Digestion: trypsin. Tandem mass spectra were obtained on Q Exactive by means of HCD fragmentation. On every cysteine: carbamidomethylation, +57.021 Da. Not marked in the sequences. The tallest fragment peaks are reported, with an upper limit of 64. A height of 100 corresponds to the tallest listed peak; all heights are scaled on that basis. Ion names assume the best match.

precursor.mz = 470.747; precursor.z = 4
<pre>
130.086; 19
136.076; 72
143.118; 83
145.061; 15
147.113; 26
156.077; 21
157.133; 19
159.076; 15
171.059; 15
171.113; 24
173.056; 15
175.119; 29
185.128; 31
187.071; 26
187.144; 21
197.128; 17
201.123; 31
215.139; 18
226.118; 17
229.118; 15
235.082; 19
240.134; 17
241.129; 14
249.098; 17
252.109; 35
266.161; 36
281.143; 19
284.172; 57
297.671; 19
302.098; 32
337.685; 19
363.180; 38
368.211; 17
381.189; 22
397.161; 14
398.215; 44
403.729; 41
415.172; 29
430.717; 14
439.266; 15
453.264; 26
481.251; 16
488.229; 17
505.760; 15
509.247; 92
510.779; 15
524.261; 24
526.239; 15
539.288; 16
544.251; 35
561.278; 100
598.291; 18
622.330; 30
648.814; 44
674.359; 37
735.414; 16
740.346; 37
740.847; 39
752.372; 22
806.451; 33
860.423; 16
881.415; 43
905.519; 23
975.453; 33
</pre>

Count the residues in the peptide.
A total of 16 residues.

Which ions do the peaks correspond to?
147.113 -> y1 +K | 284.172 -> y2 +H | 398.215 -> y3 +N | 561.278 -> y4 +Y | 281.143 -> y4++ | 674.359 -> y5 +I | 337.685 -> y5++ | 860.423 -> y7 +GE | 430.717 -> y7++ | 975.453 -> y8 +N(deam) | 488.229 -> y8++ | 509.247 -> b4 | 622.330 -> b5 +I | 735.414 -> b6 +L | 368.211 -> b6++ | 806.451 -> b7 +A | 403.729 -> b7++ | 905.519 -> b8 +V | 453.264 -> b8++ | 510.779 -> b9++ +N(deam) | 539.288 -> b10++ +G | 130.086 -> y1-NH3 | 266.161 -> y2-H2O | 381.189 -> y3-NH3 | 544.251 -> y4-NH3 | 226.118 -> b2-H2O | 481.251 -> a4 | 143.118 -> int AV-CO | 145.061 -> int N(deam)G-CO | 157.133 -> int LA-CO | 159.076 -> int GE-CO | 171.113 -> int AV | 173.056 -> int N(deam)G | 185.128 -> int LA | 187.071 -> int GE | 252.109 -> int NH | 302.098 -> int N(deam)GE | 415.172 -> int YNH | 136.076 -> imm. Y

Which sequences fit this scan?
DKQHILAVN(deam)GEIYNHK 99%

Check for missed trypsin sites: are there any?
1 left uncut: after K2.

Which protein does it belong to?
asparagine synthase (glutamine-hydrolyzing) (asnB, B6EHL2), residues 67 to 82.

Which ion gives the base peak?
The signal at m/z 561.278 corresponds to y4, namely the last 4 residues (YNHK), charge 1+.